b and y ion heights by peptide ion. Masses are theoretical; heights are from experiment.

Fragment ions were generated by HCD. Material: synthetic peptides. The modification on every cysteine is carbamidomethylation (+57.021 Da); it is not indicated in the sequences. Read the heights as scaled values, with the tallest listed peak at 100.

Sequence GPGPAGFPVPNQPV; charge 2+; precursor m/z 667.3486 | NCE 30
118.086, 3 = y1+
212.103, 12 = b3+
215.139, 100 = y2+
343.198, 4 = y3+
380.193, 5 = b5+
437.214, 6 = b6+
554.293, 22 = y5+
584.283, 12 = b7+
653.362, 1 = y6+
681.336, 2 = b8+
750.414, 2 = y7+
780.404, 52 = b9+
877.457, 1 = b10+
897.483, 2 = y8+
991.500, 5 = b11+
1119.558, 18 = b12+

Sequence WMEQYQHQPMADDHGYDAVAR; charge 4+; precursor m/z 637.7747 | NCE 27
175.119, 2 = y1+
318.127, 11 = b2+
416.262, 8 = y4+
444.720, 11 = y8++
447.170, 2 = b3+
473.210, 8 = y13+++
502.233, 20 = y9++
531.289, 4 = y5+
561.583, 8 = y15+++
566.237, 2 = b8++
595.265, 11 = y11++
604.269, 2 = y16+++
614.764, 2 = b9++
658.623, 16 = y17+++
660.786, 11 = y12++
680.284, 2 = b10++
694.352, 8 = y6+
701.310, 15 = y18+++
709.312, 88 = y13++
744.324, 100 = y19+++
751.373, 23 = y7+
773.341, 10 = y14++
788.004, 91 = y20+++
841.871, 16 = y15++
888.432, 3 = y8+
905.900, 2 = y16++
987.432, 5 = y17++
1003.409, 2 = b7+
1359.561, 2 = b10+

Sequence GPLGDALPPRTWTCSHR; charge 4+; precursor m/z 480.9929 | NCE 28
155.081, 14 = b2+
175.119, 3 = y1+
268.166, 3 = b3+
399.210, 2 = y3+
433.212, 16 = y10+++
440.214, 2 = b5+
511.251, 3 = b6+
552.262, 2 = y8++
559.241, 3 = y4+
600.788, 17 = y9++
624.335, 1 = b7+
649.315, 100 = y10++
705.857, 8 = y11++
741.375, 6 = y12++
798.889, 4 = y13++
827.399, 9 = y14++

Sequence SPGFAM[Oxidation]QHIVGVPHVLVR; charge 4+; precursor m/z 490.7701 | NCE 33
175.119, 24 = y1+
185.092, 23 = b2+
242.114, 13 = b3+
274.187, 3 = y2+
312.203, 32 = y5++
360.729, 100 = y6++
387.271, 40 = y3+
409.256, 2 = y11+++
436.690, 2 = b8++
438.774, 5 = y8++
486.340, 76 = y4+
488.309, 14 = y9++
493.232, 2 = b9++
500.954, 8 = y13+++
524.633, 18 = y14+++
544.851, 6 = y10++
573.656, 6 = y15+++
592.663, 17 = y16+++
613.380, 10 = y11++
623.399, 34 = y5+
720.452, 86 = y6+
750.927, 3 = y13++
786.446, 10 = y14++
876.541, 25 = y8+
893.477, 3 = b17++
975.610, 22 = y9+
1088.694, 9 = y10+

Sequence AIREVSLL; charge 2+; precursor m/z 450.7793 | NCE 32
132.102, 56 = y1+
185.128, 2 = b2+
245.186, 10 = y2+
328.690, 2 = b6++
341.230, 6 = b3+
470.272, 9 = b4+
569.341, 18 = b5+
656.373, 100 = b6+
716.430, 6 = y6+
769.457, 52 = b7+

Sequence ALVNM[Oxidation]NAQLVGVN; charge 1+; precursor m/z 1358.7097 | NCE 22
545.275, 1 = b5+
629.362, 4 = y6+
659.318, 4 = b6+
730.355, 13 = b7+
814.442, 2 = y8+
858.414, 24 = b8+
961.477, 2 = y9+
971.498, 46 = b9+
1070.566, 100 = b10+
1075.520, 5 = y10+
1127.588, 15 = b11+
1174.589, 2 = y11+
1226.656, 45 = b12+

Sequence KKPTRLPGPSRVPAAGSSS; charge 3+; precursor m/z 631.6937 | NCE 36
106.050, 3 = y1+
129.102, 29 = b2++
193.082, 6 = y2+
257.197, 6 = b2+
576.262, 2 = y7+
743.454, 2 = b14++
770.416, 2 = y16++
778.973, 2 = b15++
807.484, 4 = b16++
818.942, 100 = y17++
851.000, 2 = b17++
882.989, 9 = y18++
1169.591, 2 = y13+

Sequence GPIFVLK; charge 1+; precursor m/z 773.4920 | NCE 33
147.113, 22 = y1+
155.081, 49 = b2+
260.197, 46 = y2+
268.166, 95 = b3+
359.265, 49 = y3+
415.234, 100 = b4+
506.334, 67 = y4+
514.302, 99 = b5+
619.418, 3 = y5+
627.386, 32 = b6+
716.471, 4 = y6+

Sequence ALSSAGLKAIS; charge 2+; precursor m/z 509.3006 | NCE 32
106.050, 41 = y1+
185.128, 100 = b2+
219.134, 11 = y2+
272.160, 20 = b3+
364.719, 7 = b8++
418.266, 37 = y4+
430.230, 3 = b5+
487.251, 10 = b6+
531.350, 8 = y5+
588.372, 37 = y6+
600.335, 12 = b7+
659.409, 28 = y7+
728.430, 70 = b8+
746.441, 28 = y8+
799.467, 84 = b9+
833.473, 77 = y9+
912.551, 11 = b10+
946.557, 2 = y10+

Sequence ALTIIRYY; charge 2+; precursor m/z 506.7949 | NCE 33
182.081, 2 = y1+
185.128, 24 = b2+
286.176, 10 = b3+
345.145, 4 = y2+
501.246, 12 = y3+
614.330, 74 = y4+
668.445, 3 = b6+
727.414, 38 = y5+
828.461, 100 = y6+
941.545, 2 = y7+

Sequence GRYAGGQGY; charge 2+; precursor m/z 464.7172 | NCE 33
182.081, 100 = y1+
214.130, 10 = b2+
239.103, 53 = y2+
281.640, 3 = b6++
345.670, 2 = b7++
367.161, 2 = y3+
374.180, 4 = b8++
377.193, 6 = b3+
448.230, 15 = b4+
505.252, 26 = b5+
562.273, 45 = b6+
690.332, 65 = b7+
747.353, 47 = b8+

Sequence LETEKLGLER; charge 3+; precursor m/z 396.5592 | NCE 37
175.119, 38 = y1+
243.134, 10 = b2+
304.162, 9 = y2+
358.227, 7 = y6++
417.246, 7 = y3+
473.272, 3 = y8++
474.267, 100 = y4+
587.351, 96 = y5+
715.446, 34 = y6+
844.489, 10 = y7+

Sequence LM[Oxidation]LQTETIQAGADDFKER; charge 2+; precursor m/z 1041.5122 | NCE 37
175.119, 52 = y1+
261.127, 100 = b2+
304.162, 15 = y2+
374.211, 26 = b3+
432.257, 15 = y3+
579.325, 74 = y4+
694.352, 66 = y5+
880.416, 14 = y7+
937.437, 53 = y8+
1008.474, 45 = y9+
1136.533, 34 = y10+
1249.617, 31 = y11+
1350.665, 38 = y12+
1479.707, 18 = y13+
1580.755, 25 = y14+
1778.863, 11 = b16+